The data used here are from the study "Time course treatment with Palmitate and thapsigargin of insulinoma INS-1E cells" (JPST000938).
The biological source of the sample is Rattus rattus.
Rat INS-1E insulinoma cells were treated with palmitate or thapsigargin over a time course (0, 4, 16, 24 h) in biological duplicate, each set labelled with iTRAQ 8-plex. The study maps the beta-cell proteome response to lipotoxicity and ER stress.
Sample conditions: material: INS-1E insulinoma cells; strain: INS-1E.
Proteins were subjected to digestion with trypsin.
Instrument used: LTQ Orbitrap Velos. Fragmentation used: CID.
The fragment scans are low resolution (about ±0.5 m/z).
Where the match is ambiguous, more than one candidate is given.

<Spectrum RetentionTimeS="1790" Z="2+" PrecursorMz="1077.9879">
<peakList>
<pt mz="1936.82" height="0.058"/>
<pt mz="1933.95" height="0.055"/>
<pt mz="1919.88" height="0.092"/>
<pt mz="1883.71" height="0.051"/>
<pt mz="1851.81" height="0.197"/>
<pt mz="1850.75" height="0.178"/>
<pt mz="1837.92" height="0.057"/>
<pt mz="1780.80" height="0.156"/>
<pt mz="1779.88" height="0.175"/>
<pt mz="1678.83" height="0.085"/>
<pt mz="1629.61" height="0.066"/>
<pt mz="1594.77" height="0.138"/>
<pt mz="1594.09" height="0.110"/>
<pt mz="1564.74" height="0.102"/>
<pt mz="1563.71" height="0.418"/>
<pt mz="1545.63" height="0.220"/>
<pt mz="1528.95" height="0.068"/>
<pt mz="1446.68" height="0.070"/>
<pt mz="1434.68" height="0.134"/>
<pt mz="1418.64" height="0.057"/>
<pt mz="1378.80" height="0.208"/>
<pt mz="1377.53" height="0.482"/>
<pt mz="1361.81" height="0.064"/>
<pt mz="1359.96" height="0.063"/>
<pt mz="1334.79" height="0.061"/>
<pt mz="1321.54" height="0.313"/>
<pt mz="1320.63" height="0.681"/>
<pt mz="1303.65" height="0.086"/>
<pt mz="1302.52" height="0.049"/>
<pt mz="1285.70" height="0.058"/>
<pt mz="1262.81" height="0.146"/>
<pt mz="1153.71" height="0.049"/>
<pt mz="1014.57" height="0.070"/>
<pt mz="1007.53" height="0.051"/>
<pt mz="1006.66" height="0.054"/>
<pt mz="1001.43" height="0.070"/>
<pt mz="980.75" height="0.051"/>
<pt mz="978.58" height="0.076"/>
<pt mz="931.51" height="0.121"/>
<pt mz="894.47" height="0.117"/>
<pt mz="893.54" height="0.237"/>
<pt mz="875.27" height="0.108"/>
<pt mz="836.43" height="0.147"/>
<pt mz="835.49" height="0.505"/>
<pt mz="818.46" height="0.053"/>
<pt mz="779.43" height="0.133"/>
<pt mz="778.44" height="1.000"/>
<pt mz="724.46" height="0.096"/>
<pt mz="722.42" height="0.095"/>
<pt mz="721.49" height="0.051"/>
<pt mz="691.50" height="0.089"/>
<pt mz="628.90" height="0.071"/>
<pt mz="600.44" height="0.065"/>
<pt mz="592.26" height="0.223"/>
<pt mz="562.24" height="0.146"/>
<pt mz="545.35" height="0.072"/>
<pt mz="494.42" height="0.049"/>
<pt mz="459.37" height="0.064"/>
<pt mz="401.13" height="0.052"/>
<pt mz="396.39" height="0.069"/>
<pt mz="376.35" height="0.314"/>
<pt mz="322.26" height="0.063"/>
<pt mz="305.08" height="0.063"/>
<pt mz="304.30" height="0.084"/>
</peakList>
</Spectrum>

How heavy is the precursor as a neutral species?
Mass (neutral) 2153.961 Da, computed as (m/z − 1.00728) × 2.

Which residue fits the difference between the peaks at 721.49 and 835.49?
The observed gap, 114.00, agrees with the residue mass of asparagine (N), 114.04.

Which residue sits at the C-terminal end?
Arginine (R)

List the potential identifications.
{"[iTRAQ8plex]-ATDENPC[Carbamidomethyl]GIDSEC[Carbamidomethyl]INR": 0.99}

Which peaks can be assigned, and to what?
376.35 b1, 459.37 b2-H2O, 545.35 y4-NH3, 562.24 y4, 592.26 b3, 691.50 y5, 721.49 b4, 778.44 y6, 779.43 y6 13C, 818.46 b5-NH3, 835.49 b5, 836.43 b5 13C, 893.54 y7, 894.47 y7 13C, 1006.66 y8, 1262.81 b9, 1302.52 y11-H2O, 1303.65 y11-NH3, 1320.63 y11, 1321.54 y11 13C, 1377.53 b10, 1434.68 y12, 1446.68 b11-H2O, 1545.63 y13-H2O, 1563.71 y13, 1564.74 y13 13C, 1678.83 y14, 1779.88 y15, 1780.80 y15 13C

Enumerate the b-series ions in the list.
b1, b3, b4, b5, b9 and b10.

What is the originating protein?
Histone-lysine N-methyltransferase, H3 lysine-36 specific (Nsd1, A0A8I6AMN8, Rattus norvegicus), residues 1897 to 1912.

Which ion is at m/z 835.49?
The ion at m/z 835.49 is b5, corresponding to the first 5 residues (ATDEN), charge 1+.